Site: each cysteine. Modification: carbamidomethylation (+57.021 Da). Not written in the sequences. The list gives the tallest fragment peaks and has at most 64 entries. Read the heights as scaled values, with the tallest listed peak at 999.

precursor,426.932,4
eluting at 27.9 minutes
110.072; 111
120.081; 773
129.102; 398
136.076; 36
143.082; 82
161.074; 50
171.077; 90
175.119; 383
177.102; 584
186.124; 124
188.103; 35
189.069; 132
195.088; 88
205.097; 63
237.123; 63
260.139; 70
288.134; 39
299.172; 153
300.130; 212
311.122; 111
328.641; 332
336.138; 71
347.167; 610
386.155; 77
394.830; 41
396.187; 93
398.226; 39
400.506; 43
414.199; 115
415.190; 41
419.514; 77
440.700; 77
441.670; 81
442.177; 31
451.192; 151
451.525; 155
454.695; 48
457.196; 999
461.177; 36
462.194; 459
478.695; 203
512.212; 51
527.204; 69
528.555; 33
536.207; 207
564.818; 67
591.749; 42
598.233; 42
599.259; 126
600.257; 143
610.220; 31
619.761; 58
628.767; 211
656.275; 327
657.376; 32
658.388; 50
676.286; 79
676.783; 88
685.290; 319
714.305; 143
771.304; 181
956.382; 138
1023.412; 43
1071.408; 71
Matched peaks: 175.12 (y1 +R) | 347.17 (y3 +GD) | 462.19 (y4 +D) | 599.26 (y5 +H) | 300.13 (y5^2) | 656.28 (y6 +G) | 328.64 (y6^2) | 771.30 (y7 +D) | 386.16 (y7^2) | 956.38 (y9 +GQ) | 478.70 (y9^2) | 1071.41 (y10 +D) | 536.21 (y10^2) | 600.26 (y11^2 +K) | 400.51 (y11^3) | 628.77 (y12^2 +G) | 419.51 (y12^3) | 441.67 (y8-17^2) | 527.20 (y10-18^2) | 619.76 (y12-18^2) | 288.13 (b3-64) | 177.10 (internal GF-28) | 186.12 (internal GK) | 195.09 (internal GH) | 205.10 (internal GF) | 110.07 (immonium H) | 120.08 (immonium F)
Leading candidate: M[+15.9949]GFPGKDGQDGHDGDR - 65%; else MGFP[+15.9949]GKDGQDGHDGDR - 35%
The doubt is over which residue is modified.
Source protein: Complement C1q tumor necrosis factor-related protein 2 (C1QTNF2, Q9BXJ5) | Residues: 60-75 | Neutral mass: 1703.699 Da

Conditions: The origin of the sample is Homo sapiens. Digestion enzyme: trypsin. Method used for fragmentation: HCD.